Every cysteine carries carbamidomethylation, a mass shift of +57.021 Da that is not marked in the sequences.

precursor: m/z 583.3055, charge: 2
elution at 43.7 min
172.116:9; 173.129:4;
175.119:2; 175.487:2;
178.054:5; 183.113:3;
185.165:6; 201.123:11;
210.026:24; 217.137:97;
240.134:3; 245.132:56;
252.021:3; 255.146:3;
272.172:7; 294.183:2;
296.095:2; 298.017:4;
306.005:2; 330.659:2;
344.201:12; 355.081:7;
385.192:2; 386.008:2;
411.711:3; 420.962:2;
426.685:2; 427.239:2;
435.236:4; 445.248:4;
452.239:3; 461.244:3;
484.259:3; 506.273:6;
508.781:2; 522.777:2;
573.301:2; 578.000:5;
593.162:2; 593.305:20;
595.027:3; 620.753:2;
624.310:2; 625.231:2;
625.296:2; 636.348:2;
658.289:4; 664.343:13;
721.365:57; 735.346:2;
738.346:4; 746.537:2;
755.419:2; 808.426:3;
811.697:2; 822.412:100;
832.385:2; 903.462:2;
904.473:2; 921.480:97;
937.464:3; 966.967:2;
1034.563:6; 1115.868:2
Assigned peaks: 175.12 -> y1, 272.17 -> y2, 435.24 -> y3, 506.27 -> y4, 593.31 -> y5, 664.34 -> y6, 721.37 -> y7, 822.41 -> y8, 411.71 -> y8^2, 921.48 -> y9, 461.24 -> y9^2, 1034.56 -> y10, 245.13 -> b2, 344.20 -> b3, 445.25 -> b4, 255.15 -> y2-NH3, 903.46 -> y9-H2O, 452.24 -> y9-H2O^2, 508.78 -> y10-H2O^2, 427.24 -> b4-H2O, 484.26 -> b5-H2O, 217.14 -> a2, 173.13 -> internal-VT-CO, 183.11 -> internal-VT-H2O, 201.12 -> internal-VT
Candidate: MIVTGASAYPR
Probability correct: 0.99
Other possibilities: n/a
Modifications: none | Calculated mass: 1164.5961 Da | Precursor error: +0.3 ppm | Bonds covered: 10 of 10 | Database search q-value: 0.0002 | From protein: Serine hydroxymethyltransferase (glyA, Q3ZZG3) | Position in protein: 166-176 | Protein's organism: Dehalococcoides mccartyi | Residues whose order the peaks leave open: none

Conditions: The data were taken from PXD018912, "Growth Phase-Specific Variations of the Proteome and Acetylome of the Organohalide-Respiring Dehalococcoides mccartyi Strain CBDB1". The origin of the sample is Dehalococcoides mccartyi CBDB1. Recorded for this sample: strain: CBDB1; material: cells; medium: carbonate-buffered synthetic medium with acetate, hydrogen and 1,2,3-trichlorobenzene. Protein digestion was performed with trypsin.